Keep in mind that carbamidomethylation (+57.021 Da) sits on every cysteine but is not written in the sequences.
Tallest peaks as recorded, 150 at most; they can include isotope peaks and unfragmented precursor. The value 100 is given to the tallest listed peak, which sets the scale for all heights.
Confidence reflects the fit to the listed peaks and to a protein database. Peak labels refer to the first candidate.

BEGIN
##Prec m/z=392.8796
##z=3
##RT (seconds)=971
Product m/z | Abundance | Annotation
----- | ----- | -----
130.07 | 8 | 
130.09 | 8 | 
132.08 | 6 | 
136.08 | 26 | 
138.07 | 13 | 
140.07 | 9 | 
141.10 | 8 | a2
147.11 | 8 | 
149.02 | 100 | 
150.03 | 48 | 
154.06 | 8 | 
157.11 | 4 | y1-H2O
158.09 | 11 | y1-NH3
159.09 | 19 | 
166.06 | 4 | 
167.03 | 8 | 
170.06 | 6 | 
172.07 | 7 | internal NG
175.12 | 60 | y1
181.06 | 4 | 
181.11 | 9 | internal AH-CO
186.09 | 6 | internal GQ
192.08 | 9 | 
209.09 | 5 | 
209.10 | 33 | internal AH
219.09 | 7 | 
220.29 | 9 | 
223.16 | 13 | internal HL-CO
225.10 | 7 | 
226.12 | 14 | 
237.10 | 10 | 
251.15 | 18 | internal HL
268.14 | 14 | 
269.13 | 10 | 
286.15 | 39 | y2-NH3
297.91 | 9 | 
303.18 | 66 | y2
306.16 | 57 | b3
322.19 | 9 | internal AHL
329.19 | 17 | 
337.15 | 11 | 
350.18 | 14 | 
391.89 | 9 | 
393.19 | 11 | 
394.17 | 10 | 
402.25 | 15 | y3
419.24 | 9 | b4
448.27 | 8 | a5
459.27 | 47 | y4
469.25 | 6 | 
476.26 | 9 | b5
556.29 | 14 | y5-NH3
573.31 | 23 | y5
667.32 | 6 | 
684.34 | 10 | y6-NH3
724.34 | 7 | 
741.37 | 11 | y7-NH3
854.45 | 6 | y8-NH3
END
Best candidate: PAHLGQNGVQR - 99%
Modified residues: none | Elemental formula: C49H81N19O15 | Share of listed intensity explained: 52% | Cleavages seen: 8 of 10 | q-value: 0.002 | Protein match: Complement C3 (C3, F7BTW7) | Taxon: Equus caballus | Peptide ends: one end was not made by the enzyme

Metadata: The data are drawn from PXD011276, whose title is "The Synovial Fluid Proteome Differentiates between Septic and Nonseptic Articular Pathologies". This one is from Equus caballus. Recorded for this sample: material: synovial fluid; health: healthy; collection: post mortem, abattoir; extract: ProteoMiner low-abundance protein enrichment, on-bead tryptic digest. Proteins were digested with trypsin. Recorded on Q Exactive.